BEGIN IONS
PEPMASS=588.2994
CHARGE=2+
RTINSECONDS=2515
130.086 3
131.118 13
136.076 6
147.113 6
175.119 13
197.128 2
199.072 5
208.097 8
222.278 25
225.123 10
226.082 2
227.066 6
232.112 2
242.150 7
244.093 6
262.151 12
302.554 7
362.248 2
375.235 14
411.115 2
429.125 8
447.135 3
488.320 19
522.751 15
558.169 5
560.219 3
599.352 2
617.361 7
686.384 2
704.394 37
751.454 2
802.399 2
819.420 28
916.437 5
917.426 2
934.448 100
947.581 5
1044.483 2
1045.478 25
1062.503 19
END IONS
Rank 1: IQDDSEIISR, probability 0.99
Modifications: none; Formula: C48H82N14O20; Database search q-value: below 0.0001; Protein: Uncharacterized protein (KK1_034726, A0A151RMQ8); Species: Cajanus cajan; Stretches of unproven order: none
Explained peaks: 175.119: y1, 225.123: b2-NH3, 242.150: b2, 244.093: int QD, 262.151: y2, 375.235: y3, 447.135: int DDSE, 488.320: y4, 522.751: y9-H2O^2, 599.352: y5-H2O, 617.361: y5, 686.384: y6-H2O, 704.394: y6, 802.399: y7-NH3, 819.420: y7, 916.437: y8-H2O, 917.426: y8-NH3, 934.448: y8, 1045.478: y9-NH3, 1062.503: y9

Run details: The specimen is from Cajanus cajan. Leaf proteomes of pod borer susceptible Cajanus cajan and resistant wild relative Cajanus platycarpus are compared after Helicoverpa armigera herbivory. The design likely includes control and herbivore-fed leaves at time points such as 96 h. Sample details: material: leaf. Proteolysis was carried out with trypsin. Acquisition was done on Q Exactive HF.